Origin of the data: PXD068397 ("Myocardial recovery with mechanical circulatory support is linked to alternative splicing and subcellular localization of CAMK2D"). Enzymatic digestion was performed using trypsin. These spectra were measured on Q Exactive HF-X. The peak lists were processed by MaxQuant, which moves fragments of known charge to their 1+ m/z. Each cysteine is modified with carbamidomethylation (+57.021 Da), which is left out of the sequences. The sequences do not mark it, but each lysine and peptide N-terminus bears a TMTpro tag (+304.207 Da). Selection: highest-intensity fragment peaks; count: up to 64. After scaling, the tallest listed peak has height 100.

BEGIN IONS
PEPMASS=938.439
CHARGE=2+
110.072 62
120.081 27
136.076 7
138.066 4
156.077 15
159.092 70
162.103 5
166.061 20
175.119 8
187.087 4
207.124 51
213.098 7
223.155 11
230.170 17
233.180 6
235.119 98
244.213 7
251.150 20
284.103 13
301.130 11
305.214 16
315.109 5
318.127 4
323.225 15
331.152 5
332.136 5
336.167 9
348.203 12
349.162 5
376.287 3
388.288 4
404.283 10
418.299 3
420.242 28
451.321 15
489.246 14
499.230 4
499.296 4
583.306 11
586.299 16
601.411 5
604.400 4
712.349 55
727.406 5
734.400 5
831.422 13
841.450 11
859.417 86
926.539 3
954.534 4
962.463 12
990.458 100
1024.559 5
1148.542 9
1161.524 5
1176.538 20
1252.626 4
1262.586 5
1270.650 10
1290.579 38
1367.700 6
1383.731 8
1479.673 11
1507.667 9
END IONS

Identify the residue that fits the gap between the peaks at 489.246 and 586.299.
For a gap of 97.053, the match is proline (P), with residue mass 97.053.

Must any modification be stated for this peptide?
No.

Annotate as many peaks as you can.
110.07 (immonium H), 120.08 (immonium F), 136.08 (immonium Y), 159.09 (immonium W), 207.12 (int(PH-CO)), 223.16 (int(HL-CO)), 235.12 (int(PH)), 251.15 (int(HL)), 301.13 (int(WN)), 305.21 (cleaved tag), 318.13 (int(MW)), 348.20 (int(PHL)), 349.16 (int(NPH)), 420.24 (b1), 489.25 (y4), 583.31 (b2), 586.30 (y5), 712.35 (b3), 831.42 (a4), 859.42 (b4), 962.46 (a5), 990.46 (b5), 1148.54 (a6), 1176.54 (b6), 1262.59 (a7), 1290.58 (b7), 1507.67 (b9-NH3)

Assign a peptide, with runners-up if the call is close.
DYEFMWNPHLGY
P(correct): 0.99

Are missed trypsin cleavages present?
Zero.

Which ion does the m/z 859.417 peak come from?
The ion b4 gives the peak at m/z 859.417; it corresponds to the first 4 residues (DYEF), charge 1+.